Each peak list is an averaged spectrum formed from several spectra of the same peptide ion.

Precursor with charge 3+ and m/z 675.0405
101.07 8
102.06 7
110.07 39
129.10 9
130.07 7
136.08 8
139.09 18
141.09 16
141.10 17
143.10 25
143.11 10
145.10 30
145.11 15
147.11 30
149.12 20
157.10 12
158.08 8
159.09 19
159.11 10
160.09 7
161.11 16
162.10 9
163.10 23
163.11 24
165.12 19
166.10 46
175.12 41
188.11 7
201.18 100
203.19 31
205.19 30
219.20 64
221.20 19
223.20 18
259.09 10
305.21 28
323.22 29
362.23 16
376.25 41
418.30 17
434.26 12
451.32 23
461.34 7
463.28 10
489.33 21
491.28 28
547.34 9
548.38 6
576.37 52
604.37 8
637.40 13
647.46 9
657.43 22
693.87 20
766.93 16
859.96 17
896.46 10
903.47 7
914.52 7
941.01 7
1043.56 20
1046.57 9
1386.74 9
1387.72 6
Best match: (+304.21)-GEPRPLTESDWK(+304.21), 90%
PTMs: an iTRAQ 8-plex tag on the N-terminus and an iTRAQ 8-plex tag on K12
Elemental formula: C76[13C]14H143N23[15N]2O27
Backbone bonds with an ion: 4 of 11
Organism: Escherichia coli
Order taken from the database: P3-D10
Assigned peaks: y1 = 451.32, y2 = 637.40, y10²⁺ = 766.93, b1 = 362.23, b2 = 491.28, b10 = 1386.74, b10²⁺ = 693.87, a2 = 463.28, imm(E) = 102.06, imm(W) = 159.09, intact tag = 305.21, b10 isotope = 1387.72

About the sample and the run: Taxonomy: Escherichia coli. Fragmentation was carried out by HCD.